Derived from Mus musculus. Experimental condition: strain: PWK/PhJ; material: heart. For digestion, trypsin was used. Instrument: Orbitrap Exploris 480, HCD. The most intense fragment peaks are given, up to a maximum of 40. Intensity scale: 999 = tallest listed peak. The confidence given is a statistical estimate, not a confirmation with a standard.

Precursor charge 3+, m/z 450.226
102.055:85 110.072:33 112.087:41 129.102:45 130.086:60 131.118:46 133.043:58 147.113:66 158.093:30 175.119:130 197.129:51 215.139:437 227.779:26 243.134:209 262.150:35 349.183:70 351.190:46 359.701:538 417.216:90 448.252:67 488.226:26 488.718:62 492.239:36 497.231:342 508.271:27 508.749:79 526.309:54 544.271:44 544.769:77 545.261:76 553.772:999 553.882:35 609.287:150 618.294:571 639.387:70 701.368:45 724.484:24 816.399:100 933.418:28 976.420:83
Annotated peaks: 175.119 y1 +R; 262.150 y2 +S; 349.183 y3 +S; 448.252 y4 +V; 359.701 y6(2+) +NR; 417.216 y7(2+) +D; 497.231 y8(2+) +C[Carbamidomethyl]; 553.772 y9(2+) +L; 618.294 y10(2+) +E; 243.134 b2 +LE; 158.093 y1-NH3; 701.368 y6-NH3; 351.190 y6-NH3(2+); 816.399 y7-NH3; 976.420 y8-NH3; 488.226 y8-H2O(2+); 488.718 y8-NH3(2+); 544.769 y9-H2O(2+); 545.261 y9-NH3(2+); 609.287 y10-H2O(2+); 492.239 b8-NH3(2+); 215.139 a2; 102.055 immonium E; 112.087 immonium R-NH3; 133.043 immonium C(cam)
Peptide call: LELC[Carbamidomethyl]DNRVSSR - very strong
Modifications: carbamidomethylation on C4
Formula: C53H93N19O20S
Theoretical neutral mass: 1347.6565 Da
Share of listed intensity explained: 86%
Bond coverage: 9 of 10
Protein: Cytochrome b-c1 complex subunit 6, mitochondrial (Uqcrh, P99028)
Position in protein: 48-58
Measured neutral mass: 1347.656 Da
Residues whose order the peaks leave open: N6-R7